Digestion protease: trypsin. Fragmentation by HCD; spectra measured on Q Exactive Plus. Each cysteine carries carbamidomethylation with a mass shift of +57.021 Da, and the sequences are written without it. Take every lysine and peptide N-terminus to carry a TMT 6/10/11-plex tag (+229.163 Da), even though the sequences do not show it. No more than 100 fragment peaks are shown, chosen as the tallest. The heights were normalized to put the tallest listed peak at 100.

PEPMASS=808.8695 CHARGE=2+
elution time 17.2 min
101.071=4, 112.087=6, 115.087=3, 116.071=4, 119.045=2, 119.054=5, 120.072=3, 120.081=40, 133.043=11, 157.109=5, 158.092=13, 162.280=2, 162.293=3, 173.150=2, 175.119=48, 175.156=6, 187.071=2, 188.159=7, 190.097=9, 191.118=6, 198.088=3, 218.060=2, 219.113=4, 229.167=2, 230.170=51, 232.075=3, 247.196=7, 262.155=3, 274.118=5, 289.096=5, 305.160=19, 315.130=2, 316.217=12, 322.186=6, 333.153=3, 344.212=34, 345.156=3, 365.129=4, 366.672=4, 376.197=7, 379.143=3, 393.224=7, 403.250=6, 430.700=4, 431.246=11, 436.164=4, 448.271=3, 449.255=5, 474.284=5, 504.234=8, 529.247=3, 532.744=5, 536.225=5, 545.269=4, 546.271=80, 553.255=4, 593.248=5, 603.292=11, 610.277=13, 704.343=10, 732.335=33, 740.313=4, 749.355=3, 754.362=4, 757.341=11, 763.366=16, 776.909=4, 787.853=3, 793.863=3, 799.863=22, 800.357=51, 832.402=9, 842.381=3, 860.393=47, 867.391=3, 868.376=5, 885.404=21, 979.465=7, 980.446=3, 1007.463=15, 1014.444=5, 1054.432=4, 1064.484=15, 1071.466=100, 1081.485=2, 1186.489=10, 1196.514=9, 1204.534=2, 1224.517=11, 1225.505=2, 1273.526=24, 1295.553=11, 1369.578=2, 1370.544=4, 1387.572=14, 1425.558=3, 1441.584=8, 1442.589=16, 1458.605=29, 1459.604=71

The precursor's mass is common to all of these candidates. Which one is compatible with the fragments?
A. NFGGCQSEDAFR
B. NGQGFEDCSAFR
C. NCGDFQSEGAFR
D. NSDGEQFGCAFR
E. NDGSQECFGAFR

D
The number of matched b and y ions is 8 for A, 7 for B, 8 for C, 21 for D and 11 for E.

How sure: 99%
Ion assignments: y1+ = 175.119, y2+ = 322.186, y3+ = 393.224, y4+ = 553.255, y5+ = 610.277, y6+ = 757.341, y7+ = 885.404, y8+ = 1014.444, y9+ = 1071.466, y10+ = 1186.489, y11+ = 1273.526, b1+ = 344.212, b2+ = 431.246, b3+ = 546.271, b4+ = 603.292, b5+ = 732.335, b6+ = 860.393, b7+ = 1007.463, b8+ = 1064.484, b9+ = 1224.517, b10+ = 1295.553, y1-H2O+ = 157.109, y1-NH3+ = 158.092, y2-NH3+ = 305.160, y3-NH3+ = 376.197, y4-NH3+ = 536.225, y5-NH3+ = 593.248, y6-NH3+ = 740.313, y7-NH3+ = 868.376, y9-NH3+ = 1054.432, b3-NH3+ = 529.247, b6-H2O+ = 842.381, a1+ = 316.217, a2+ = 403.250, a5+ = 704.343, a6+ = 832.402, a7+ = 979.465, a9+ = 1196.514, parent-H2O++ = 799.863, parent-NH3++ = 800.357, internal GE = 187.071, internal AF-CO = 191.118, internal GC = 218.060, internal AF = 219.113, internal CA = 232.075, internal GCA = 289.096, internal GEQ = 315.130, internal QFG = 333.153, internal FGC = 365.129, internal CAF = 379.143, internal FGCA = 436.164, Imm-Q = 101.071, Imm-R-NH3 = 112.087, Imm-F = 120.081, Imm-C(cam) = 133.043, cleaved tag = 230.170